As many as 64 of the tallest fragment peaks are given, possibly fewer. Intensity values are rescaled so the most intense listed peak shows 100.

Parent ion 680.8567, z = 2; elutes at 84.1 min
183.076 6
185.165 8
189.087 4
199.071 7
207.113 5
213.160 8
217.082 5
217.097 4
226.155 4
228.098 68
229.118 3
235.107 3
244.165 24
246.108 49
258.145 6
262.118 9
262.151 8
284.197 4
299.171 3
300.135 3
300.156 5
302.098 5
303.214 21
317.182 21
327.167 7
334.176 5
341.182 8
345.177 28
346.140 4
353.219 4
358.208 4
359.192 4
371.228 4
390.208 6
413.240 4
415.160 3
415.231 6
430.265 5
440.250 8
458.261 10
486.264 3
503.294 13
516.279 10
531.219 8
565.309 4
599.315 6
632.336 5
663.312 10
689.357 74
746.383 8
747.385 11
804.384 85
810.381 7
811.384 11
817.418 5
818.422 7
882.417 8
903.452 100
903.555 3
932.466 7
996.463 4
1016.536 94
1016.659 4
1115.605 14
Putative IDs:
  SSAVLVDGELQSR | very high, 99%
Mods: none
Chemical formula: C56H97N17O22
Error: -0.4 ppm
Bond coverage: 9 of 12
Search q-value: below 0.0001
Protein: Single-stranded DNA-binding protein 2 (ssb2, Q8KAM2)
Protein positions: 73-85
Species: Chlorobaculum tepidum
Neutral mass: 1359.699 Da
Order not shown by the fragments: S1-A3, S12-R13
Fragment assignments:
185.165	int(VL-CO)
213.160	int(VL)
228.098	b3-H2O+
246.108	b3+
258.145	int(SAV)
262.151	y2+
284.197	int(AVL)
300.156	int(GEL)
302.098	int(DGE)
317.182	a4+
327.167	b4-H2O+
345.177	b4+
371.228	int(SAVL)
390.208	y3+
430.265	a5+
440.250	b5-H2O+
458.261	b5+
486.264	y4-NH3+
503.294	y4+
632.336	y5+
689.357	y6+
804.384	y7+
903.452	y8+
1016.536	y9+
1115.605	y10+
Likely co-fragmented peptide: ESFNAFM[Oxidation]TGNPK [z=2] - b2+ 217.082, y2+ 244.165, y3+ 358.208, y4+ 415.231, y5+ 516.279, y6+ 663.312, y7+ 810.381

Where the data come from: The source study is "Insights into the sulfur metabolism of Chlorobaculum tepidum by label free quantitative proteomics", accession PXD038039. The analysed material came from Chlorobaculum tepidum TLS. Recorded for this sample: material: whole cell lysate; time: 40 hours post incubation. The peptides come from proteins digested with trypsin. Spectra were acquired by HCD fragmentation.